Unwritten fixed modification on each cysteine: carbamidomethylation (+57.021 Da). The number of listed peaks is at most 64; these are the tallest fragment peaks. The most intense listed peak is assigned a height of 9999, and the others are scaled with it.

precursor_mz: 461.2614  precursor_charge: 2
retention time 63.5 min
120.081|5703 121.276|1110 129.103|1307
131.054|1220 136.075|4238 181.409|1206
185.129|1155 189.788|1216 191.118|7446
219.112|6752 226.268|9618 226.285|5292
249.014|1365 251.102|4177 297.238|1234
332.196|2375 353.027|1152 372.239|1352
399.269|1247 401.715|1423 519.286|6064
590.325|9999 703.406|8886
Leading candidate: AFLAGLSSR
Conf.: probable, 90%
Modifications: none
Molecular formula: C41H68N12O12
Monoisotopic mass: 920.5080 Da
Error: +0.3 ppm
Explained intensity: 57%
Source protein: Splicing factor 3A subunit 1 (CHLRE_06g307450v5, A0A2K3DRF1)
Residues: 197-205
Order not fixed by the main ion series: A1-F2, G5-R9
Peak assignments: 120.081 (imm(F)); 185.129 (int(LA)); 191.118 (a2); 219.112 (b2); 332.196 (b3); 519.286 (y5); 590.325 (y6); 703.406 (y7)

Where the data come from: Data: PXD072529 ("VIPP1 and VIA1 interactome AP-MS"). The study covers Synechocystis sp. PCC 6803 and Chlamydomonas reinhardtii. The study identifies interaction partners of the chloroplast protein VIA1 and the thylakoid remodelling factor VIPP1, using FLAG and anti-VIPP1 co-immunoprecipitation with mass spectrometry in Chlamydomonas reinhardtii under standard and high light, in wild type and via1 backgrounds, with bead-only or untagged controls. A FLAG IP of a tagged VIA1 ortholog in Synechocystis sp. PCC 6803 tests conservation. Sample details: extract: co-immunoprecipitation eluate, in-gel trypsin digest. For digestion, trypsin was used. Precursor fragmentation: HCD.